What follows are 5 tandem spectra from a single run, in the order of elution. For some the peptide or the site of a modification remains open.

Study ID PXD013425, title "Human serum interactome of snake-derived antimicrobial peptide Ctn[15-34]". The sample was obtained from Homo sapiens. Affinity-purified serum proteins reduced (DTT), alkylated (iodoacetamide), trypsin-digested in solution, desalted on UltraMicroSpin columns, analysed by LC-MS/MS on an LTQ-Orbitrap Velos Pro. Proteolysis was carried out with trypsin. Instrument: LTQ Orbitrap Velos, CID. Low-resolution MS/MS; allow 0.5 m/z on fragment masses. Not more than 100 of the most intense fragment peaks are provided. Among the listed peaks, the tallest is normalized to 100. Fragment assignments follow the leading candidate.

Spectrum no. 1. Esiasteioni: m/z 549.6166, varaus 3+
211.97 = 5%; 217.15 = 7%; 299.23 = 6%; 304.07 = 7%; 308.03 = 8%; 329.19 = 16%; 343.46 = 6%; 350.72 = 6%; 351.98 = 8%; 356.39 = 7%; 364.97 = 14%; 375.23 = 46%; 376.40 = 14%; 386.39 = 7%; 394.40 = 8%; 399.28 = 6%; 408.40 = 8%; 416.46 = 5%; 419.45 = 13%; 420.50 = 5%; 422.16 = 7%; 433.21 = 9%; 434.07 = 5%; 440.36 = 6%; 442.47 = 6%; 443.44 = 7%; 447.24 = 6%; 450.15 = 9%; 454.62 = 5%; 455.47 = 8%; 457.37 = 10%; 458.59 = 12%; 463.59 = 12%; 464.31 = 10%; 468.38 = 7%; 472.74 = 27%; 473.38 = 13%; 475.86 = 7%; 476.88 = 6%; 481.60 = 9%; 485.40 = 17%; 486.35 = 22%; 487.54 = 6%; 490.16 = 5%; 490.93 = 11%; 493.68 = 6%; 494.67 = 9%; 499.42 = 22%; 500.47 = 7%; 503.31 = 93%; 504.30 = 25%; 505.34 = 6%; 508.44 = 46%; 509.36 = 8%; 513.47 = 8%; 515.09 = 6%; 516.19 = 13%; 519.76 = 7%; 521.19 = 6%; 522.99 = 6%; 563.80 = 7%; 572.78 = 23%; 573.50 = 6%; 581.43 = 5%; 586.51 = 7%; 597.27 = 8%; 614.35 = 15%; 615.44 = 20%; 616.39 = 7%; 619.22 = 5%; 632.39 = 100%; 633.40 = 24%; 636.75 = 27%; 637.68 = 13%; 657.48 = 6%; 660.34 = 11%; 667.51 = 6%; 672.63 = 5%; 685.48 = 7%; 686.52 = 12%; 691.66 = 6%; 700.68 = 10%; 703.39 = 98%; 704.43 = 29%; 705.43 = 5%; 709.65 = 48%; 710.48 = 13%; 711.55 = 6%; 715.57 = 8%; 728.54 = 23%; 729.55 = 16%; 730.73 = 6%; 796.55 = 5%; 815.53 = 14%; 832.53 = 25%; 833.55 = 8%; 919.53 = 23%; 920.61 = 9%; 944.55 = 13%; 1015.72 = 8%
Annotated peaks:
y3+ +AT[+27.9949]R	375.23
y4+ +Q	503.31
y5+ +E	632.39
y6+ +A	703.39
y7+ +E	832.53
y8+ +S	919.53
y10++ +EL	581.43
y12++ +KQ	709.65
b4+	486.35
b5+ +E	615.44
b6+ +L	728.54
b6++	364.97
b7+ +S	815.53
b8+ +E	944.55
b8++	472.74
b9++ +A	508.44
y5-H2O+	614.35
b4-H2O+	468.38
b9-H2O++	499.42
y3+ M+1	376.40
b4+ M+1	487.54
y4+ M+1	504.30
b5+ M+1	616.39
y5+ M+1	633.40
y6+ M+1	704.43
y7+ M+1	833.55
y8+ M+1	920.61
Top candidate: TKKQELSEAEQAT[+27.9949]R
Conf.: 0.85

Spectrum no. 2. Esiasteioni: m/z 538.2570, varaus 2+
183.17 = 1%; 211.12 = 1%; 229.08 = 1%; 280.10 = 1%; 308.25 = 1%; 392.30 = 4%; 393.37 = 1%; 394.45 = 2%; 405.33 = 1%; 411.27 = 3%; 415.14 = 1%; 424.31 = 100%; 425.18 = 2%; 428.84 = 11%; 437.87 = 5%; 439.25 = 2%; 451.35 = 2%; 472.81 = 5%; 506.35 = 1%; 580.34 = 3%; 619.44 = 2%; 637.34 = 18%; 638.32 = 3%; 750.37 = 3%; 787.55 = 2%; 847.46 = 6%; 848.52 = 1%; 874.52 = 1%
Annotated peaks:
y3+ +EM[+15.9949]R	451.35
y4+ +E	580.34
y5+ +G	637.34
y6+ +L	750.37
y7+ +P	847.46
y7++	424.31
y8-H2O++	472.81
b2-H2O+	211.12
b3-H2O+	308.25
a4+	411.27
y5+ M+1	638.32
y7+ M+1	848.52
Top candidate: LS[+27.9949]PLGEEM[+15.9949]R
Conf.: 0.45
Competing matches: [+27.9949]-LSPLGEEM[+15.9949]R (0.40)

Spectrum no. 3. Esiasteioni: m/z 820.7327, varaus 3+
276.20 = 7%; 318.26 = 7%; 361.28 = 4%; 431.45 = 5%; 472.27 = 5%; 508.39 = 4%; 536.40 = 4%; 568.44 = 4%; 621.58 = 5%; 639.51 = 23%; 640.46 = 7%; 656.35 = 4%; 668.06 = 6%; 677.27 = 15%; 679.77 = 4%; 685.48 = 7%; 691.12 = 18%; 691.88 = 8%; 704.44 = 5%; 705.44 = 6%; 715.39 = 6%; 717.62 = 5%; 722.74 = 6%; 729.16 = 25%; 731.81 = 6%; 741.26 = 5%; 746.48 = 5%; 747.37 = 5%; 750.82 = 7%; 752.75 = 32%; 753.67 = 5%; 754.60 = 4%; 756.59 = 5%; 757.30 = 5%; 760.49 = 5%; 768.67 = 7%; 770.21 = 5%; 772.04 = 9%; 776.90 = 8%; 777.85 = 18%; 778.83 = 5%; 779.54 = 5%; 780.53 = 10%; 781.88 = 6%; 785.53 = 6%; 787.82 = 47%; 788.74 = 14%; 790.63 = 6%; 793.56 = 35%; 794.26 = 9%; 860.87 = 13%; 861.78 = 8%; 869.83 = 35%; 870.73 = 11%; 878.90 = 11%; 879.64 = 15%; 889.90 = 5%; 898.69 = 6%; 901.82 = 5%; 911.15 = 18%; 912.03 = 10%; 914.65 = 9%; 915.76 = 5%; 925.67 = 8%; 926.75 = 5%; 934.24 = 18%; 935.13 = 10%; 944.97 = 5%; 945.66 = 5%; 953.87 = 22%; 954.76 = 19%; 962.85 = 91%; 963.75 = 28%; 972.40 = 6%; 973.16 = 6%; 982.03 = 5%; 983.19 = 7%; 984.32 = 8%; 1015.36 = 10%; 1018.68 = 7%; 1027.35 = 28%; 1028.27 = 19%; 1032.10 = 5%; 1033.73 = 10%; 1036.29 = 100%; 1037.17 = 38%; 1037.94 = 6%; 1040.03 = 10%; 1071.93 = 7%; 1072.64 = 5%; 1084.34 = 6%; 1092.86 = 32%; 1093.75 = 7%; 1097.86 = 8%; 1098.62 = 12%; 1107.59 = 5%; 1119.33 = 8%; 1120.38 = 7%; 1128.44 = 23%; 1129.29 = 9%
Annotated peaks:
y3+ +NGK	318.26
y5+ +HL	568.44
y6+ +A	639.51
y16++	869.83
y17++ +E	934.24
y18++ +G	962.85
y19++ +F	1036.29
y19+++	691.12
y20++ +L	1092.86
b3+ +GM[+15.9949]A	276.20
b5+ +LF	536.40
b11+	1107.59
b17++	911.15
b19++ +AH	1015.36
b22+++ +LNG	772.04
y12++ or b19+++	677.27
y21+++ or b21+++	752.75
b21++ or y21++	1128.44
y6+ M+1	640.46
Top candidate: GM[+15.9949]ALFGEGKAEFTGRHDAHLNGK as its M+1 isotope
Conf.: 0.55
Competing matches: GM[+15.9949]ALFGEGKAEFTGRHDAHLN[+0.9840]GK (0.40)

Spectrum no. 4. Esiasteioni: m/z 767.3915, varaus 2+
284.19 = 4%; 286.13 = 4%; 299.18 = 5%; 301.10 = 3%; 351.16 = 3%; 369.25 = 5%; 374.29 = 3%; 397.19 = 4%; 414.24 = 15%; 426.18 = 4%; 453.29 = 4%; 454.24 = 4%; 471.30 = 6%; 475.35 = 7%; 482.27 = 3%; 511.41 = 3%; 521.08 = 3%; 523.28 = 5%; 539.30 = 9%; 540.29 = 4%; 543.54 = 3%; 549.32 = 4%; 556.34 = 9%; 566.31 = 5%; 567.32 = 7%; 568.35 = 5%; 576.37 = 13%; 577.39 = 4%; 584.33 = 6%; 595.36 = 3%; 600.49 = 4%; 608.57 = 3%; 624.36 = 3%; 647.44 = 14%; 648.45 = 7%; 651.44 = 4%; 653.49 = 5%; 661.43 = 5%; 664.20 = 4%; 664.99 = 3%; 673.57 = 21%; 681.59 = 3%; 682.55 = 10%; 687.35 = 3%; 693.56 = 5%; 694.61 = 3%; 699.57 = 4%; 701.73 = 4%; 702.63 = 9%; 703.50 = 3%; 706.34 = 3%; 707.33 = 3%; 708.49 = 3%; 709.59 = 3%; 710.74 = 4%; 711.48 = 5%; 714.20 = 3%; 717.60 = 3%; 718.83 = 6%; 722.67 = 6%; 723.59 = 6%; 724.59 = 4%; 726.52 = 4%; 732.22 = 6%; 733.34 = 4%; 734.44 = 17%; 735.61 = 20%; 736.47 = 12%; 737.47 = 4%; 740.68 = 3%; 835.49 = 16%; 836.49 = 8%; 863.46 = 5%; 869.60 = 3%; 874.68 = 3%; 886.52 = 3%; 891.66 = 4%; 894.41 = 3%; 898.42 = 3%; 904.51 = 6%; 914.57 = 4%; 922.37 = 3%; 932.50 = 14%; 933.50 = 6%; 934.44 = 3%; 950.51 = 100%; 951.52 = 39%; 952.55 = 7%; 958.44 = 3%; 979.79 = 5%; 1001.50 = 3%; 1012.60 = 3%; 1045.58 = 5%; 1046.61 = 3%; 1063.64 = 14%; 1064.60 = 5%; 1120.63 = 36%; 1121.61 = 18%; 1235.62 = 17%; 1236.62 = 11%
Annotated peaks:
y3+ +NLK	374.29
y4+ +T	475.35
y5+ +T	576.37
y6+ +A	647.44
y7+ +S	734.44
y8+ +T	835.49
y9+ +S[+27.9949]	950.51
y10+ +I	1063.64
y11+ +G	1120.63
y12+ +D	1235.62
y13++ +Q	682.55
b3+ +IGQ	299.18
b4+ +D	414.24
b5+ +G	471.30
b6+ +I	584.33
b10+	958.44
y9-H2O+	932.50
y10-H2O+	1045.58
y13-H2O++	673.57
b4-NH3+	397.19
b5-H2O+	453.29
b6-H2O+	566.31
b6-NH3+	567.32
a6+	556.34
y5+ M+1	577.39
y6+ M+1	648.45
y8+ M+1	836.49
y9+ M+1	951.52
y10+ M+1	1064.60
y11+ M+1	1121.61
y12+ M+1	1236.62
Top candidate: IGQDGIS[+27.9949]TSATTNLK
Conf.: 0.80
Competing matches: IGQDGIST[+27.9949]SATTNLK (0.05)

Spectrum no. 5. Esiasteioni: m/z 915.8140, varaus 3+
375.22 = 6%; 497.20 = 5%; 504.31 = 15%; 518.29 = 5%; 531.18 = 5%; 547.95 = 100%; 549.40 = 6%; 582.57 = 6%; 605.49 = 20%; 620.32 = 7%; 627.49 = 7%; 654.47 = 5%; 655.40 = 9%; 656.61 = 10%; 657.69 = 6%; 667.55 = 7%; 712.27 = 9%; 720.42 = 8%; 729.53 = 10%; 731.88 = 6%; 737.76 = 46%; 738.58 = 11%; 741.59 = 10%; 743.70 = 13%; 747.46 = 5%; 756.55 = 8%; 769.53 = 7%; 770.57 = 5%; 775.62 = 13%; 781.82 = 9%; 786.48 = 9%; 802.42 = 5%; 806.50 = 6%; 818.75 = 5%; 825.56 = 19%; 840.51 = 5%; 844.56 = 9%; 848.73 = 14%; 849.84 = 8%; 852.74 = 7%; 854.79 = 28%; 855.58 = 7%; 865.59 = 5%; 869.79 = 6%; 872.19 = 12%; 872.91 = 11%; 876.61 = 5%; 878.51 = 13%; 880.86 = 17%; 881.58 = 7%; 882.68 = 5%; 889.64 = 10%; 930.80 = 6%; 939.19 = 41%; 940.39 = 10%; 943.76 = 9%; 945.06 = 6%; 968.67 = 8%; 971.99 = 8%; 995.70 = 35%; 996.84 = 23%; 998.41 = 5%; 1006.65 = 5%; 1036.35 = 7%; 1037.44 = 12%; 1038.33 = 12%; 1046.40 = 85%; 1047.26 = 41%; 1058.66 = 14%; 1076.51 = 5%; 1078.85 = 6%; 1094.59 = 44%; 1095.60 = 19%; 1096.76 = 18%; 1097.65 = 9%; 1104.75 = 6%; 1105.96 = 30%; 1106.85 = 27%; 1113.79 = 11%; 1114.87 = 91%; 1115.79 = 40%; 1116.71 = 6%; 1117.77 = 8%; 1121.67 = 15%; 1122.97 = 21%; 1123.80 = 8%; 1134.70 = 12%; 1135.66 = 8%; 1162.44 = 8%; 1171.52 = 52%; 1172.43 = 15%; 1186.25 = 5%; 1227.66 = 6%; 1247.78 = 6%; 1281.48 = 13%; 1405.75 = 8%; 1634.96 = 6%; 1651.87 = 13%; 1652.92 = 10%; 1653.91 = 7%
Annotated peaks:
y3+ +TVR	375.22
y4+ +E	504.31
y6+ +RD	775.62
y8+ +YV	1037.44
y9+ +G	1094.59
y9++	547.95
y10++ +N[+0.9840]	605.49
y14++	825.56
y15++ +Q	889.64
y16++ +V	939.19
y17++ +L	995.70
y18++ +T	1046.40
y19++ +H	1114.87
y19+++	743.70
y20++ +L	1171.52
y22++ +GY	1281.48
y23+++ +A	878.51
b5+	518.29
b6+ +H	655.40
b7+ +T	756.55
b9+ +LV	968.67
b15+	1651.87
b20++	1121.67
b21++ +E	1186.25
y9-H2O+	1076.51
b13++ or y12++	712.27
y22+++ or b16++	854.79
y9+ M+1	1095.60
b15+ M+1	1652.92
Top candidate: LAGYLHTLVQNLVNN[+0.9840]GYVRDETVR
Conf.: 0.95